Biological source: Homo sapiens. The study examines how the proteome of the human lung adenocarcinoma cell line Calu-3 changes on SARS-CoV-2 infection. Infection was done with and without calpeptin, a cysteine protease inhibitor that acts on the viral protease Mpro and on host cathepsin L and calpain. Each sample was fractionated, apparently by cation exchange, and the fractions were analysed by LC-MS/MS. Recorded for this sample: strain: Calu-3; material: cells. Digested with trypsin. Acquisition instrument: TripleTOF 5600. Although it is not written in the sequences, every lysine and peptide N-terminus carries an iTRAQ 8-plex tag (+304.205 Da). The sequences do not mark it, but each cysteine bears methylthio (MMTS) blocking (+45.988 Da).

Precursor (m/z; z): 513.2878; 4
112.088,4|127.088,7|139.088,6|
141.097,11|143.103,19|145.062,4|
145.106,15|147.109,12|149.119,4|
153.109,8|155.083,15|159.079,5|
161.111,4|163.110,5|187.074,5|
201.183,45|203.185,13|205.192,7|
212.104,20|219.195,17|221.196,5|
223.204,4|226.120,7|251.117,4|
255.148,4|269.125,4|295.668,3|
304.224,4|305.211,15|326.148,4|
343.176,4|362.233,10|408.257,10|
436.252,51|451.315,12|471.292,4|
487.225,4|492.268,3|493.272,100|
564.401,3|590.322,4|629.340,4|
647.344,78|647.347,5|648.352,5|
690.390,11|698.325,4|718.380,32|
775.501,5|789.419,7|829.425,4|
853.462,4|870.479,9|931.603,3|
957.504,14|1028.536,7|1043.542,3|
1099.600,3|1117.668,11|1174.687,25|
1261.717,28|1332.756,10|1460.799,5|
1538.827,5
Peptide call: MGPGAASGGERPNLK (near certain, 99%)
Calculated mass: 2049.1251 Da
Precursor error: -1.4 ppm
Bonds covered: 12 of 14
What each peak is:
ion	m/z
y1	451.32
y2	564.40
y4	775.50
y5	931.60
y7	1117.67
y8	1174.69
y9	1261.72
y10	1332.76
y12	1460.80
b1	436.25
b2	493.27
b3	590.32
b4	647.35
b5	718.38
b6	789.42
b4-H2O	629.34
a1	408.26
a5	690.39
internal-GP-CO	127.09
internal-SG	145.06
internal-GP	155.08
internal-PN	212.10
internal-PGA	226.12
immonium R-NH3	112.09
cleaved tag	305.21